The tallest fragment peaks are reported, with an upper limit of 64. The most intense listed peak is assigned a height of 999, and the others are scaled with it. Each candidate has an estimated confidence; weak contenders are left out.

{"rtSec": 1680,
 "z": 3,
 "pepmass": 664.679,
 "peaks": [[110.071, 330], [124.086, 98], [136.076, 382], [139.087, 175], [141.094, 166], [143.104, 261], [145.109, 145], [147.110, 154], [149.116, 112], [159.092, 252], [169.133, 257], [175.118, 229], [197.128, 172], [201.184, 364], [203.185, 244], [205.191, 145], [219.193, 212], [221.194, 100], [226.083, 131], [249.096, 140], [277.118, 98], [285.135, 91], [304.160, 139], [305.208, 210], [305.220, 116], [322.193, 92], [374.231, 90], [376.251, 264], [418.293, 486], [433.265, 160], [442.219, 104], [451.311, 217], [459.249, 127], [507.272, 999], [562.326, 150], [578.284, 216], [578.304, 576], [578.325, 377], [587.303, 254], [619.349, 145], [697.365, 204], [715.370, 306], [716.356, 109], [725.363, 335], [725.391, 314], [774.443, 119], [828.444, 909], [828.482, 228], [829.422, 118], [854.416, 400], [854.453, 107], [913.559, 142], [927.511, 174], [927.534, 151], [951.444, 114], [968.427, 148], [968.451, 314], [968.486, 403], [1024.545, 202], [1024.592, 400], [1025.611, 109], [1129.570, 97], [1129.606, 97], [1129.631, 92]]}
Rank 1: [iTRAQ8plex]-SDAFENPVLQQHFR (very high, 99%)
PTMs: an iTRAQ 8-plex tag on the N-terminus
Explained intensity: 36%
Taxon: Felis catus
Ion assignments: [(110.071, "imm. H"), (175.118, "y1"), (322.193, "y2"), (442.219, "y3-NH3"), (459.249, "y3"), (507.272, "b2"), (578.304, "b3"), (587.303, "y4"), (715.370, "y5"), (725.391, "b4"), (828.444, "y6"), (854.416, "b5"), (927.511, "y7"), (951.444, "b6-NH3"), (968.451, "b6")]

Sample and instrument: Sample source (organism): Felis catus. Sample details: time: 7 days post-infection. Digestion protease: trypsin. MS instrument: TripleTOF 5600.